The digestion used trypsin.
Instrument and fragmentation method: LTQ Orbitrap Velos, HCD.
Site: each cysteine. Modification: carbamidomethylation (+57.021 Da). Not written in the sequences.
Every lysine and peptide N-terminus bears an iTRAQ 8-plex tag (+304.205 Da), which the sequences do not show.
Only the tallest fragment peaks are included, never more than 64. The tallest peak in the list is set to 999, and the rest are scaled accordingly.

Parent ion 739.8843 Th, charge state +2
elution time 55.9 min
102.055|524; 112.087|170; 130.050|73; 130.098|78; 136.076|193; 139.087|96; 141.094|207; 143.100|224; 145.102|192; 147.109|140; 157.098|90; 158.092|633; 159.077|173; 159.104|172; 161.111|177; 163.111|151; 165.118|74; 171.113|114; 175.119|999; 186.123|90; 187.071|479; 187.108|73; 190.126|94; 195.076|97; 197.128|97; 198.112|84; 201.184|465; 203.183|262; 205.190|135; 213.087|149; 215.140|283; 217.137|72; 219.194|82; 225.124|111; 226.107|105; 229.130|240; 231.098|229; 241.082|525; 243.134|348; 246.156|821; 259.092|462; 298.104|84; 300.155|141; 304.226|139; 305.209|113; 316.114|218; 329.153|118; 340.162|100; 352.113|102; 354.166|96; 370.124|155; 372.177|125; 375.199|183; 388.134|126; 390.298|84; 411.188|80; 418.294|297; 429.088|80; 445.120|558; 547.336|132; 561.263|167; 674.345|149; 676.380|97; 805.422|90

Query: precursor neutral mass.
That works out to 1477.754 Da: (m/z − 1.00728) × 2.

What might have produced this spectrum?
- IEEELGEEAR (confident, 99%)

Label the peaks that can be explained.
imm. E: 102.06
imm. R-NH3: 112.09
y1-NH3: 158.09
y1: 175.12
y2-NH3: 229.13
y2: 246.16
internal GEE-H2O: 298.10
internal ELG: 300.16
whole tag: 305.21
internal GEE: 316.11
internal EEL-H2O: 354.17
internal EEE-H2O: 370.12
internal EEL: 372.18
y3: 375.20
internal EEE: 388.13
a1: 390.30
b1: 418.29
b2: 547.34
y5: 561.26
y6: 674.35
b3: 676.38
b4: 805.42

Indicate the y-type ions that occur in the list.
y1, y2, y3, y5 and y6.